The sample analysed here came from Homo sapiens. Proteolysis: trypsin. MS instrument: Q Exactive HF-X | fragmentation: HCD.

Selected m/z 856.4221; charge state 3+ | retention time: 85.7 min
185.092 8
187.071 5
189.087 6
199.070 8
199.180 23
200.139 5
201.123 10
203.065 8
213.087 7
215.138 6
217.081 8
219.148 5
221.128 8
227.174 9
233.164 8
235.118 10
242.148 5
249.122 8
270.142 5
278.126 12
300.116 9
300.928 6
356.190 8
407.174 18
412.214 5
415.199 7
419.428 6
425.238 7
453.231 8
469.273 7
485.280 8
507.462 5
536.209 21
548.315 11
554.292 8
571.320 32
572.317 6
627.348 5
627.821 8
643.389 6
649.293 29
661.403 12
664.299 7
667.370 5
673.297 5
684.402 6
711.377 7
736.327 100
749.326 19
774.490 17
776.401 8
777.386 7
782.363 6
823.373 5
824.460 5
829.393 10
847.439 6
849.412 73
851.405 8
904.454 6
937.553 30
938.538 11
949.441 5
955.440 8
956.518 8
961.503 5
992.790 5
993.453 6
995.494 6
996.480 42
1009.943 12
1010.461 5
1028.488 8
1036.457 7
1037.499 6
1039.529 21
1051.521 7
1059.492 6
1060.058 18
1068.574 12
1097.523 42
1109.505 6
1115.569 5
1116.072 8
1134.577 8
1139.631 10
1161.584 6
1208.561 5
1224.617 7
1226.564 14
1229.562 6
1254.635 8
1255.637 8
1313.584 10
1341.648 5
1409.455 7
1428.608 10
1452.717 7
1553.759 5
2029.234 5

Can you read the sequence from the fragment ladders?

Neutral mass 2566.244 Da (precursor m/z 856.4221, 3+).

y series, read from the C-terminus, starting from water plus a proton (19.018):
y2 278.126: +259.108 = maybe C + R, or M + Q; order not shown
y3 407.174: +129.048 = E
y4 536.209: +129.035 = E
y5 649.293: +113.084 = L/I
y6 736.327: +87.034 = S
y7 849.412: +113.085 = L/I
y8 996.480: +147.068 = F
y9 1097.523: +101.043 = T
y10 1226.564: +129.041 = E
y11 1313.584: +87.020 = S
y12 1428.608: +115.024 = D
How far from the last y ion to MH+? 1138.64 = a gap, left open

b series, reading in from the N-terminus, initial value a proton (1.007):
b2 227.174: +226.167 = a mass that would fit L/I + L/I
b(n) 661.403: +434.229 = a gap, left open
b(n) 774.490: +113.087 = L/I
b(n) 937.553: +163.063 = Y
b(n) 1068.574: +131.021 = M
b(n) 1139.631: +71.057 = A

Result: [226.167 Da][434.229 Da]LYMADSETFLSLEE[259.108 Da], incomplete where a mass is shown. L = Leu or Ile.

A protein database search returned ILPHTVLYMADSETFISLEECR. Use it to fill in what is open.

The gap of 226.167 is IL, calculated 226.168.
The gap of 434.229 is PHTV, calculated 434.228.
The gap of 259.108 is CR, calculated 259.110.
Peptide mass: 2566.245 Da (calculated).

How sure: 0.99
Assigned peaks: 736.327 is y6, 849.412 is y7, 1097.523 is y9, 996.480 is y8, 937.553 is b8, 649.293 is y5, 199.180 is a2, 536.209 is y4, 407.174 is y3, 774.490 is b7, 1226.564 is y10, 278.126 is y2, 1068.574 is b9, 661.403 is b6, 548.315 is int PHTVL, 201.123 is int TV, 1139.631 is b10, 1428.608 is y12, 235.118 is int PH, 1313.584 is y11, 227.174 is b2, 203.065 is int DS, 627.821 is b11^2+, 199.070 is int SE-H2O, 249.122 is int TF, 1255.637 is b11 isotope, 217.081 is int SE, 1254.635 is b11, 221.128 is int TF-CO, 777.386 is b14-H2O^2+, 469.273 is b8^2+, 1452.717 is b13-H2O, 711.377 is int PHTVLY, 189.087 is int SE-CO, 643.389 is b6-H2O, 1553.759 is b14-H2O, 187.071 is int AD, 1208.561 is y10-H2O